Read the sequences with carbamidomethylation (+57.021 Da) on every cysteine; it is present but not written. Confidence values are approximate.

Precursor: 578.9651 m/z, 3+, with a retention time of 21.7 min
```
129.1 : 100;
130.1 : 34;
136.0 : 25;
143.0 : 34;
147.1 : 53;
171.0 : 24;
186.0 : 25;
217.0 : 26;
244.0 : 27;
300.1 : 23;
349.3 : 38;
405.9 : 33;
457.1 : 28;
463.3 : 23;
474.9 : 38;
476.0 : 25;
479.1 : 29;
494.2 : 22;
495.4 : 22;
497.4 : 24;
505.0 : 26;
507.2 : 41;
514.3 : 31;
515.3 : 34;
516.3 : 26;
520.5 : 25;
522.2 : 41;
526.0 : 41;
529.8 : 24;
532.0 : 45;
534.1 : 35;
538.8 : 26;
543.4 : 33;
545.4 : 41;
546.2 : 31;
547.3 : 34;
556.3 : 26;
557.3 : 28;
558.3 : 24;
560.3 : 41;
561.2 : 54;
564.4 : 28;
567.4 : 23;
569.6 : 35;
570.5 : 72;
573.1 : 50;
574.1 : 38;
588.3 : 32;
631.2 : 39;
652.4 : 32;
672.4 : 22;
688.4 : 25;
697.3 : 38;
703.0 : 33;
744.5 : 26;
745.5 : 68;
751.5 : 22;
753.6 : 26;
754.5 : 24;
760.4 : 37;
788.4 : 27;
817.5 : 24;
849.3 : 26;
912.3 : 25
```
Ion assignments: y1-H2O 129.1; y1 147.1; b2 217.0; y7^2 405.9; b8^2 463.3; b13^3 497.4; y13^3 507.2; y9^2 532.0; y14^3 545.4; y5 or b5 560.3; parent-H2O^3 573.1; y10^2 or b10^2 588.3; y11^2 652.4; b12^2 688.4; y6 697.3; y12^2 703.0; b13^2 745.5; b7 788.4; y14^2 817.5
Best match: TDNTKLDHLHAENVK
Conf.: firm, 99%
Mods: none | Elemental formula: C73H119N23O26 | Precursor mass error: +2.2 ppm | Intensity explained: 35% | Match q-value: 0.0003 | Organism: Exaiptasia diaphana | Neutral mass: 1733.873 Da | Order not shown by the fragments: K5-L6, H10-E12

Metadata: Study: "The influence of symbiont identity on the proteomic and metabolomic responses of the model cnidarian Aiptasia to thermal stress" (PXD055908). Species sampled: Exaiptasia diaphana. Recorded for this sample: material: host tissue fraction (symbionts removed). Enzyme used for proteolysis: trypsin. Which instrument and fragmentation? Orbitrap Fusion Lumos and HCD. Fragment tolerance: 0.5 m/z.